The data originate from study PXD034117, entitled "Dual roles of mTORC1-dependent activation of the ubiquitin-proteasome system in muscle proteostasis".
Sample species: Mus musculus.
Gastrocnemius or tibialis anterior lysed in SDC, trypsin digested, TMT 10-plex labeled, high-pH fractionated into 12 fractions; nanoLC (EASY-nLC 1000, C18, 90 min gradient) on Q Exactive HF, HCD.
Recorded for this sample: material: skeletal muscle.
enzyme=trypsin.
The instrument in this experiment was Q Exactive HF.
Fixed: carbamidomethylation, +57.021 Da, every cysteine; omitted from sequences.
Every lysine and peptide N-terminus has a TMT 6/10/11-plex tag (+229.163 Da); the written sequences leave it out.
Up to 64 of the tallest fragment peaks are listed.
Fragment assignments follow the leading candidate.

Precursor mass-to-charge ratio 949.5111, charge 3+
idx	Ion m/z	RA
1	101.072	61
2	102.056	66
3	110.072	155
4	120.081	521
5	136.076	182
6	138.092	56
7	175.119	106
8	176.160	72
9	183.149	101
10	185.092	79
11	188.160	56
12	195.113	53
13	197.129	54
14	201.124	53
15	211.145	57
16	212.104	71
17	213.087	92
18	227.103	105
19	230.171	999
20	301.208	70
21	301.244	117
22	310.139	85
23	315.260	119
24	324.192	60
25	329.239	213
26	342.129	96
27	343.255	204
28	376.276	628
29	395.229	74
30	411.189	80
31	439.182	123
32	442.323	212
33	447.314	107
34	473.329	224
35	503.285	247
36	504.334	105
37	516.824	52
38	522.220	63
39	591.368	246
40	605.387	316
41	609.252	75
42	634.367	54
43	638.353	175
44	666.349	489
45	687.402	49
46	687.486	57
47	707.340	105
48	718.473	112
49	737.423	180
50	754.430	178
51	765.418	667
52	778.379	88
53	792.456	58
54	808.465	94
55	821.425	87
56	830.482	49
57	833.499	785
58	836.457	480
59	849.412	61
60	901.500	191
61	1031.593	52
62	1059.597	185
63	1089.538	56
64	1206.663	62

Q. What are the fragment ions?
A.
ion	m/z
y1	376.276
y2	504.334
y3	591.368
y4	754.430
y5	901.500
b1	329.239
b2	442.323
b3	605.387
b4	718.473
b5	833.499
b7	1059.597
b8	1206.663
a1	301.244
a7	1031.593
int. DP-CO	185.092
int. PP	195.113
int. SL	201.124
int. DP	213.087
int. PE	227.103
int. PPD	310.139
int. DPE	342.129
int. PPDE	439.182
Imm-Q	101.072
Imm-E	102.056
Imm-F	120.081
Imm-Y	136.076
intact tag	230.171

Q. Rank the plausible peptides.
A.
* VLYLDPEFPPDETSLFYSQK (prob. 0.90)

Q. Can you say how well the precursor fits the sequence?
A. Error +9.9 ppm vs. calculated m/z 949.5017.

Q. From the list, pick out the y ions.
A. y1, y2, y3, y4 and y5.